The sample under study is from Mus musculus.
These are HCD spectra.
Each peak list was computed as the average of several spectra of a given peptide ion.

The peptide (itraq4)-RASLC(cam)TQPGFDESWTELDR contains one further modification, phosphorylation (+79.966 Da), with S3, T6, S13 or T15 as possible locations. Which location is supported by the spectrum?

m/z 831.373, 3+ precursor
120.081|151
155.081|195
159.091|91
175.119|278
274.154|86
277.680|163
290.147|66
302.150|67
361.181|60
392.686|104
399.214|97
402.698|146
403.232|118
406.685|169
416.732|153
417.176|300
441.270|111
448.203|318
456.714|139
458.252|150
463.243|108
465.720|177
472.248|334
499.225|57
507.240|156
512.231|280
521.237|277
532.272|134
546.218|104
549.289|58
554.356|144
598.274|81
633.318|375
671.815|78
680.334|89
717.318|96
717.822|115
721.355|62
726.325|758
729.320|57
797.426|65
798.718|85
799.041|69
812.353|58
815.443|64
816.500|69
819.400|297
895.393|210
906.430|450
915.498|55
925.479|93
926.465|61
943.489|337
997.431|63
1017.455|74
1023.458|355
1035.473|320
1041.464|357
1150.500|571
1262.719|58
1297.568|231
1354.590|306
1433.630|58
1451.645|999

The site of modification is S3; the peptide is (itraq4)-RAS(ph)LC(cam)TQPGFDESWTELDR. The modification must be on S3, not on T6, to fit b5++ at 406.685 and b5 at 812.353. The fragment evidence, y12++ at 726.325, y7 at 906.430 and y12 at 1451.645, agrees with S3 but not with S13. The assignment to S3 agrees with y12++ at 726.325, y7 at 906.430 and y12 at 1451.645, while the assignment to T15 does not.

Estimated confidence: firm, 99%
Fragment ions: y1 175.119 | y2 290.147 | y3 403.232 | y4 532.272 | y5 633.318 | y6 819.400 | y7 906.430 | y8 1035.473 | y9 1150.500 | y10 1297.568 | y11 1354.590 | y12 1451.645 | y12++ 726.325 | b5 812.353 | b5++ 406.685 | b7 1041.464 | b7++ 521.237 | b9++ 598.274 | b11++ 729.320 | y8-H2O 1017.455 | y12-H2O 1433.630 | y12-H2O++ 717.318 | b3-H3PO4 441.270 | b4-H3PO4 554.356 | b4-H3PO4++ 277.680 | b6-H2O 895.393 | b6-H2O++ 448.203 | b7-H3PO4 943.489 | b7-H2O 1023.458 | b7-H3PO4++ 472.248 | b7-H2O++ 512.231 | b9-H3PO4++ 549.289 | b11-H3PO4++ 680.334 | prec-H3PO4+++ 798.718 | internal PG 155.081 | internal PGF 302.150 | internal WTE 417.176 | internal PGFDE 546.218 | immonium F 120.081 | immonium W 159.091 | y12-H2O++ iso1 717.822 | prec-H3PO4+++ iso1 799.041